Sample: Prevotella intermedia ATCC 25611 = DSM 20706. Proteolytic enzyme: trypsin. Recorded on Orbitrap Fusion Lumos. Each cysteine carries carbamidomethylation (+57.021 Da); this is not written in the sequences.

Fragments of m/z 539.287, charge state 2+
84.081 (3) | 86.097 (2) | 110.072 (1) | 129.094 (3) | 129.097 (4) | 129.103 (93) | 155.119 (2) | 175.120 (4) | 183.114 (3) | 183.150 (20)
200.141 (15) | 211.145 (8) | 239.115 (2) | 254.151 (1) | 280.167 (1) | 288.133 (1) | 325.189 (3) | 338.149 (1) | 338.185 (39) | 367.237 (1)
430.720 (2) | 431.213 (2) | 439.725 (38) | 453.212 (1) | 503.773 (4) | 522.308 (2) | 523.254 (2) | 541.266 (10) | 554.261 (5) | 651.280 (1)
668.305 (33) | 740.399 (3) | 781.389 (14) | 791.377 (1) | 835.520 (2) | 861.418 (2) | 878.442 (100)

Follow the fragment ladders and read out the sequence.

Precursor m/z 539.287 at 2+ works out to 1076.559 Da neutral mass.

y ladder, read from the C-terminal end, beginning with water plus a proton (19.018):
y1 175.120: +156.102 = R
y2 338.185: +163.065 = Y
y3 453.212: +115.027 = D
y4 554.261: +101.049 = T
y5 668.305: +114.044 = N
y6 781.389: +113.084 = L/I
y7 878.442: +97.053 = P
Mass difference, last y ion to MH+: 199.12 = possibly A + K (order not shown)

b ladder from the N-terminus, baseline proton = 1.007:
b2 200.141: +199.134 = possibly A + K (order not shown)
b? 740.399: +540.258 = a stretch of undetermined residues
MH+ - H2O - last b ion: 319.16 = possibly R + Y (order not shown)

So far the sequence reads [199.134 Da]PLNTDYR, with masses in place of the unread parts. Each L may be isoleucine.

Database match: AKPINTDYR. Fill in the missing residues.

199.134 Da is AK, whose residues add up to 199.132.
The peptide's calculated mass is 1076.561 Da.

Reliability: 0.99
Peaks accounted for: y1+ 175.12; y2+ 338.19; y3+ 453.21; y4+ 554.26; y5+ 668.31; y6+ 781.39; y7+ 878.44; y7++ 439.73; y8++ 503.77; b2+ 200.14; b7+ 740.40; y5-NH3+ 651.28; y7-NH3+ 861.42; y7-H2O++ 430.72; y7-NH3++ 431.21; b2-NH3+ 183.11; b3-NH3+ 280.17; b5-NH3++ 254.15; PI-CO internal 183.15; PI internal 211.15; PIN internal 325.19; PINTD internal 541.27; K-NH3 immonium 84.08; L/I immonium 86.10